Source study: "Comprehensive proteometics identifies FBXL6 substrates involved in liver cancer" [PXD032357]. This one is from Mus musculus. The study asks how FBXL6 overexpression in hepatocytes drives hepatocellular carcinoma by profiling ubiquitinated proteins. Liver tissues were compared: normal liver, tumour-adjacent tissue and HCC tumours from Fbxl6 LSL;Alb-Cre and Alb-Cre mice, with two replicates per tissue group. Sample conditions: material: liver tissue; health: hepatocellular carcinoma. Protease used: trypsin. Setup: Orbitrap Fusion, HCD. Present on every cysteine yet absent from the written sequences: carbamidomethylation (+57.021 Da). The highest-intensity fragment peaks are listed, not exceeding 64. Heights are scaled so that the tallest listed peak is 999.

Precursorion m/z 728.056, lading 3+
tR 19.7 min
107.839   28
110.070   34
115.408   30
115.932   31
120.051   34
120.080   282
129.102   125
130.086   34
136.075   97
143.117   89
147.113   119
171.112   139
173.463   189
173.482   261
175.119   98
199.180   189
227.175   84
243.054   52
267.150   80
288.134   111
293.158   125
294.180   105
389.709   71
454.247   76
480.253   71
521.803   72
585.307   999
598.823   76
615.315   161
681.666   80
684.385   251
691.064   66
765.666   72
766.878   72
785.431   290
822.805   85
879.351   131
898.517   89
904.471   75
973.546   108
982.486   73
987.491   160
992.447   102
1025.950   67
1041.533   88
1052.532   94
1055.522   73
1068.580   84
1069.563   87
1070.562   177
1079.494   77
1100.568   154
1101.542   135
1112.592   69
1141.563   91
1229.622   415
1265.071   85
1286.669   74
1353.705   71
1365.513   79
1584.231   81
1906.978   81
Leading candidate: VAASK(gg)LTQQAGDLTVPAGGQR (90%)
Chemical formula: C91H156N30O32 | Monoisotopic mass: 2181.1502 Da | Explained intensity: 32% | Bonds covered: 7 of 20 | From protein: Arfaptin-1 (Arfip1, G5E8V9) | Neutral mass: 2181.146 Da | Residues the ladder does not order: V1-A2, A3-A10, G11-D12, P16-Q20
Identified fragments: 143.117 is a2, 171.112 is b2, 175.119 is y1, 293.158 is y6++, 585.307 is y6, 684.385 is y7, 785.431 is y8, 898.517 is y9, 1052.532 is y11-H2O, 1070.562 is y11, 1112.592 is b10